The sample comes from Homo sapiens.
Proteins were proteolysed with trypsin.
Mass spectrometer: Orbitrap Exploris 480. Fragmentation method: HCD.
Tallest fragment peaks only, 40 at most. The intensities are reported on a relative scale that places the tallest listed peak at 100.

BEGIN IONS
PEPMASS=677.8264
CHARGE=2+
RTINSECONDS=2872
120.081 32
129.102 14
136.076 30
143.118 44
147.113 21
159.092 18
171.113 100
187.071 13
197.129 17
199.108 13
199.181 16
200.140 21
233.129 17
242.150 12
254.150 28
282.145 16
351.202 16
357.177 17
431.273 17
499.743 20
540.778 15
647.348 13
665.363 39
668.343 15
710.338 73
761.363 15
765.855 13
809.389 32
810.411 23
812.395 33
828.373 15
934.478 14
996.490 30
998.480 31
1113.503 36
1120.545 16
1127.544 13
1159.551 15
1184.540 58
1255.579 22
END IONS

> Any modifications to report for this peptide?
Yes. Modification list: oxidation on M6.

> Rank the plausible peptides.
VAADWM[Oxidation]SNLGFK, 0.99

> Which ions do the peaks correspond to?
147.113: y1, 351.202: y3, 665.363: y6, 812.395: y7, 998.480: y8, 499.743: y8(2+), 1113.503: y9, 1184.540: y10, 1255.579: y11, 171.113: b2, 242.150: b3, 357.177: b4, 129.102: y1-H2O, 647.348: y6-H2O, 934.478: y8-CH4SO, 1120.545: y10-CH4SO, 143.118: a2, 187.071: int AD, 120.081: F immonium, 159.092: W immonium

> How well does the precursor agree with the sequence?
The computed m/z is 677.8266; the error is therefore -0.4 ppm.

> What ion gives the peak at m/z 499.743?
m/z 499.743 is assigned as y8(2+), that is, the last 8 residues (WMSNLGFK), charge 2+.